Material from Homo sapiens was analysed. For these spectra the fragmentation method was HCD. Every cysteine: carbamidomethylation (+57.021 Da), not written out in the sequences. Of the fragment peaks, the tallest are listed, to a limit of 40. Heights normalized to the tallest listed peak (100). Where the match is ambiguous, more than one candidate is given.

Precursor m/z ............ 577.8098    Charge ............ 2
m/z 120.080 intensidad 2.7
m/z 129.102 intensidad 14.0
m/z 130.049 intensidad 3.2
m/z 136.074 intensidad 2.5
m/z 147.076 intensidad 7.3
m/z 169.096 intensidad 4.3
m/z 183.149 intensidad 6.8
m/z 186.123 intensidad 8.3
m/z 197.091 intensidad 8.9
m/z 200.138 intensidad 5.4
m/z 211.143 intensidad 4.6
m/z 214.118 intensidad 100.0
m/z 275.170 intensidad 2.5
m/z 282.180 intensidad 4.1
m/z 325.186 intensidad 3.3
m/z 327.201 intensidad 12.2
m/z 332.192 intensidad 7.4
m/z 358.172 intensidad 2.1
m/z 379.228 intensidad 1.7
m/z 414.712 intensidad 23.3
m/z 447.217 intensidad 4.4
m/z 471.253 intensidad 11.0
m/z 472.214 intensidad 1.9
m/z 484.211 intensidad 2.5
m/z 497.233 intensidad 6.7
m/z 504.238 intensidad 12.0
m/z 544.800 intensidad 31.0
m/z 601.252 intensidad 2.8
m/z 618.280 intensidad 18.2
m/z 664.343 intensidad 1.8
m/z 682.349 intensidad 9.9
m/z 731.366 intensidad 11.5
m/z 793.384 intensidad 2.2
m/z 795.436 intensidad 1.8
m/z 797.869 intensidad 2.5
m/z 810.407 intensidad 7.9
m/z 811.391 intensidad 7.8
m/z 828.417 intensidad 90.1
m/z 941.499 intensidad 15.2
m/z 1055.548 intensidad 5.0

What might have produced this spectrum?
VNLPINGN[+0.9840]GKQ, probability 99%

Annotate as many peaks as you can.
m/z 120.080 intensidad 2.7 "unassigned"
m/z 129.102 intensidad 14.0 "unassigned"
m/z 130.049 intensidad 3.2 "y1-17"
m/z 136.074 intensidad 2.5 "unassigned"
m/z 147.076 intensidad 7.3 "y1"
m/z 169.096 intensidad 4.3 "unassigned"
m/z 183.149 intensidad 6.8 "int. LP-28"
m/z 186.123 intensidad 8.3 "a2"
m/z 197.091 intensidad 8.9 "b2-17"
m/z 200.138 intensidad 5.4 "unassigned"
m/z 211.143 intensidad 4.6 "int. LP"
m/z 214.118 intensidad 100.0 "b2"
m/z 275.170 intensidad 2.5 "y2"
m/z 282.180 intensidad 4.1 "unassigned"
m/z 325.186 intensidad 3.3 "int. NLP"
m/z 327.201 intensidad 12.2 "b3"
m/z 332.192 intensidad 7.4 "y3"
m/z 358.172 intensidad 2.1 "int. GN[+0.9840]GK"
m/z 379.228 intensidad 1.7 "unassigned"
m/z 414.712 intensidad 23.3 "y8^2"
m/z 447.217 intensidad 4.4 "y4"
m/z 471.253 intensidad 11.0 "y9^2"
m/z 472.214 intensidad 1.9 "unassigned"
m/z 484.211 intensidad 2.5 "unassigned"
m/z 497.233 intensidad 6.7 "int. PINGN[+0.9840]"
m/z 504.238 intensidad 12.0 "y5"
m/z 544.800 intensidad 31.0 "unassigned"
m/z 601.252 intensidad 2.8 "y6-17"
m/z 618.280 intensidad 18.2 "y6"
m/z 664.343 intensidad 1.8 "unassigned"
m/z 682.349 intensidad 9.9 "unassigned"
m/z 731.366 intensidad 11.5 "y7"
m/z 793.384 intensidad 2.2 "unassigned"
m/z 795.436 intensidad 1.8 "unassigned"
m/z 797.869 intensidad 2.5 "unassigned"
m/z 810.407 intensidad 7.9 "unassigned"
m/z 811.391 intensidad 7.8 "y8-17"
m/z 828.417 intensidad 90.1 "y8"
m/z 941.499 intensidad 15.2 "y9"
m/z 1055.548 intensidad 5.0 "y10"

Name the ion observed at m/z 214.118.
The m/z 214.118 peak is b2, meaning the first 2 residues (VN), charge 1+.